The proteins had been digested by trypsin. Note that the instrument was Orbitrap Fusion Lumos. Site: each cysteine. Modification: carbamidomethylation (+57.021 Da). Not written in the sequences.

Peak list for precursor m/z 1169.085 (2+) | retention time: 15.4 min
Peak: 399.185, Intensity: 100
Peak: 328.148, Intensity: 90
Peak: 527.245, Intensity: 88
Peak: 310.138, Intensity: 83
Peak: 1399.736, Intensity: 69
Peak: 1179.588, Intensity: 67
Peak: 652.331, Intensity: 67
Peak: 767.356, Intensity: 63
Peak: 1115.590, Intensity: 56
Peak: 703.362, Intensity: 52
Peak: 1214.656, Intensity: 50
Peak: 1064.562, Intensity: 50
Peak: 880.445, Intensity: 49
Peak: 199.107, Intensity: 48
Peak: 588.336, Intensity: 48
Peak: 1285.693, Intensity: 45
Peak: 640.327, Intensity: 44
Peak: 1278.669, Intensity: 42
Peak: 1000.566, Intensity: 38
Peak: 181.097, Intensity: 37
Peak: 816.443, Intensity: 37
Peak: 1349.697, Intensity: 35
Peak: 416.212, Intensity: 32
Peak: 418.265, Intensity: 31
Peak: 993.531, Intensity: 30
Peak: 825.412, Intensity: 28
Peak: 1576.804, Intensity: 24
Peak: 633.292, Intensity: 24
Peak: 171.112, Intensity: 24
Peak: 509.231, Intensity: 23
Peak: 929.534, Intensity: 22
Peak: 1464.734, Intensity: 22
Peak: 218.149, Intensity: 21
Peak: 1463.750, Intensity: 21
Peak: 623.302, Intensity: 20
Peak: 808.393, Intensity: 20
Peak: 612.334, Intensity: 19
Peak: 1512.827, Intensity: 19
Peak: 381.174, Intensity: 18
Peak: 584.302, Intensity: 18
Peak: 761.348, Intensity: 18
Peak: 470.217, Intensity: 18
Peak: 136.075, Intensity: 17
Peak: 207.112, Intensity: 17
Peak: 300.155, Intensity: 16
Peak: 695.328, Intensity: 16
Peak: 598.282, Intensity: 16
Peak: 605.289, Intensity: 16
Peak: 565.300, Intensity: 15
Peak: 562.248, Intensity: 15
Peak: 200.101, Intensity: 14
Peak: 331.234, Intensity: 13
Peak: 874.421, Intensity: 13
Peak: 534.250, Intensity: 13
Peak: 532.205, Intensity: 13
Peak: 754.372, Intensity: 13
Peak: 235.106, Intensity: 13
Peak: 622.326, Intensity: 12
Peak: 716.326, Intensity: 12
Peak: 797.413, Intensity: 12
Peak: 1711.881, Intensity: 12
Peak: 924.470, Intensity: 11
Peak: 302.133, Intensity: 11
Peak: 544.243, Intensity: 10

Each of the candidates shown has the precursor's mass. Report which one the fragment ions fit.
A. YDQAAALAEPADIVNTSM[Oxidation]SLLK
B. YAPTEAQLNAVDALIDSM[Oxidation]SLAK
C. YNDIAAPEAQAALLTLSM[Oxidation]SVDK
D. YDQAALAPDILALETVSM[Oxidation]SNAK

Choice B, YAPTEAQLNAVDALIDSM[Oxidation]SLAK. Number of matched b and y ions: 0 for A, 19 for B, 1 for C and 2 for D.

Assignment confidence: 99%
Assignments:
218.149  y2
331.234  y3
418.265  y4
565.300  y5
652.331  y6
767.356  y7
880.445  y8
993.531  y9
1064.562  y10
1179.588  y11
1278.669  y12
1349.697  y13
1463.750  y14
1576.804  y15
235.106  b2
562.248  b5
633.292  b6
761.348  b7
874.421  b8
588.336  y6-CH4SO
703.362  y7-CH4SO
816.443  y8-CH4SO
929.534  y9-CH4SO
1000.566  y10-CH4SO
1115.590  y11-CH4SO
1214.656  y12-CH4SO
1285.693  y13-CH4SO
1399.736  y14-CH4SO
1512.827  y15-CH4SO
544.243  b5-H2O
207.112  a2
605.289  a6
300.155  internal DAL
302.133  internal TEA
310.138  internal PTE-H2O
328.148  internal PTE
399.185  internal APTE
527.245  internal PTEAQ
640.327  internal PTEAQL
136.075  imm. Y